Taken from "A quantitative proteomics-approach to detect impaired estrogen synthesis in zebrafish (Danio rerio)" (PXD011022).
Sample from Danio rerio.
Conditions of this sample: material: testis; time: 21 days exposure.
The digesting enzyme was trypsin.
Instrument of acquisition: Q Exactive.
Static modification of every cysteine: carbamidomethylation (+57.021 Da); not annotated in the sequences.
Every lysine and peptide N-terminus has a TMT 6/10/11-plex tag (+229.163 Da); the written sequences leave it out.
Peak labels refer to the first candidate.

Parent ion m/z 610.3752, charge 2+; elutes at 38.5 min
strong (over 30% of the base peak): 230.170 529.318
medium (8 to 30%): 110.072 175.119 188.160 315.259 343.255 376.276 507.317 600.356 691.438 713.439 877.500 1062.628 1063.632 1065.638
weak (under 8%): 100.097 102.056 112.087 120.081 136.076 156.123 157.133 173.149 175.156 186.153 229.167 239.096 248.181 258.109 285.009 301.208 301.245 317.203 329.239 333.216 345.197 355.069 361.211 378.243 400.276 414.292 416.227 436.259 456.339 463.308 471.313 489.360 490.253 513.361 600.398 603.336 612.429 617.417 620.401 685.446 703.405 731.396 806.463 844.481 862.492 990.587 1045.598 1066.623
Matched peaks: 376.276 [y1 +K] | 507.317 [y2 +M] | 620.401 [y3 +I] | 691.438 [y4 +A] | 806.463 [y5 +D] | 877.500 [y6 +A] | 343.255 [b1 +I] | 414.292 [b2 +A] | 529.318 [b3 +D] | 600.356 [b4 +A] | 713.439 [b5 +I] | 844.481 [b6 +M] | 315.259 [a1] | 685.446 [a5] | 258.109 [int. ADA] | 230.170 [cleaved tag]
Peptide call: IADAIMK 0.99
Modifications: only the fixed ones; Monoisotopic mass: 1218.7412 Da; Precursor error: -4.4 ppm; Share of listed intensity explained: 62%; Bond coverage: 6 of 6; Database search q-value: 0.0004; Taxon: Danio rerio; Observed mass: 1218.736 Da; Residues the ladder does not order: none